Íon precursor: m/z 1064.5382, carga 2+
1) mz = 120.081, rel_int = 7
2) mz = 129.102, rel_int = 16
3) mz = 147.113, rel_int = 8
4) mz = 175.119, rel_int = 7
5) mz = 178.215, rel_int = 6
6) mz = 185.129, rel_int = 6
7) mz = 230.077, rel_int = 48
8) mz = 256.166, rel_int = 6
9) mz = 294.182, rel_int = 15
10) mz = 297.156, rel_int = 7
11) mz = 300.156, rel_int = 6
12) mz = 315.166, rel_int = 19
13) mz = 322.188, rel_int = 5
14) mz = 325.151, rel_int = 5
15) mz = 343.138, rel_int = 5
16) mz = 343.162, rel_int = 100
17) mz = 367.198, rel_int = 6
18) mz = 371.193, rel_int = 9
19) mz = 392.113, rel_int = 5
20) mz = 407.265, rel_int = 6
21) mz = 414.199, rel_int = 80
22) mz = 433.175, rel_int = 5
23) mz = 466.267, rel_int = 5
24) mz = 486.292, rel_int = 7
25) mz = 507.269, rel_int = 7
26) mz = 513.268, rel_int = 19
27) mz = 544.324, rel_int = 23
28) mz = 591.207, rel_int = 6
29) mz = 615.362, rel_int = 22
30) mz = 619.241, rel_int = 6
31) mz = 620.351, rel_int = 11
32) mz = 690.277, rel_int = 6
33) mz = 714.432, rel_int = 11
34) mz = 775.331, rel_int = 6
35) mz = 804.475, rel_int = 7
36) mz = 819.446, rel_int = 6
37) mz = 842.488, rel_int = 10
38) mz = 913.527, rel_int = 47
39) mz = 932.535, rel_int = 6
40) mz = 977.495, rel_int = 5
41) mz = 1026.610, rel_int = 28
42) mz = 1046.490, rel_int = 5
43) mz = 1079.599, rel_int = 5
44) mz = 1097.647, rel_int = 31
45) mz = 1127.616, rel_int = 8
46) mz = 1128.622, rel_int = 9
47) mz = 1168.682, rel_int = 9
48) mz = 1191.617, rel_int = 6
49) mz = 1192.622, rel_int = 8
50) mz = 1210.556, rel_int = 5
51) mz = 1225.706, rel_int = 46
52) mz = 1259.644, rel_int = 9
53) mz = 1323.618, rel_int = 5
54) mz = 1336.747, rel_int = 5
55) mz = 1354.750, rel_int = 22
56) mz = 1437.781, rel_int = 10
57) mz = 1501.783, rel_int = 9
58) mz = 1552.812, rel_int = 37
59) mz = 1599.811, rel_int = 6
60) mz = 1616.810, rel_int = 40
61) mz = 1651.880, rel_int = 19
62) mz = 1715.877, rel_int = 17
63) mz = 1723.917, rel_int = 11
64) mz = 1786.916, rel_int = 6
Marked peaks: 120.081 = F immonium | 129.102 = y1-H2O | 147.113 = y1 | 256.166 = internal ALA | 294.182 = y2 | 322.188 = internal AHI | 392.113 = internal DM[+15.9949]E | 407.265 = y3 | 433.175 = internal AVDM[+15.9949] | 544.324 = y4 | 615.362 = y5 | 714.432 = y6 | 842.488 = y7 | 913.527 = y8 | 1026.610 = y9 | 1097.647 = y10 | 1168.682 = y11 | 1225.706 = y12 | 1336.747 = y13-H2O | 1354.750 = y13 | 1437.781 = y14-CH4SO | 1501.783 = y14 | 1552.812 = y15-CH4SO | 1616.810 = y15 | 1651.880 = y16-CH4SO | 1715.877 = y16 | 1786.916 = y17
Peptide: [+42.0106]-DALAVDM[+15.9949]EGAAIAQVAHIFK - firm
PTMs: acetylation on the N-terminus and oxidation on M7; Molecular formula: C94H150N24O30S; Theoretical neutral mass: 2127.0670 Da; Error: -2.4 ppm; Cleavages seen: 17 of 19; Neutral mass: 2127.062 Da; Stretches of unproven order: D1-L3

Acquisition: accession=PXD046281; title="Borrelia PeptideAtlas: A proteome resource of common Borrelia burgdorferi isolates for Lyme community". The biological source of the sample is Borreliella burgdorferi. Sample details: run type: fraction series; strain: B31-5A4; extract: total proteome, high pH reversed-phase fractionation; fraction: fraction 6.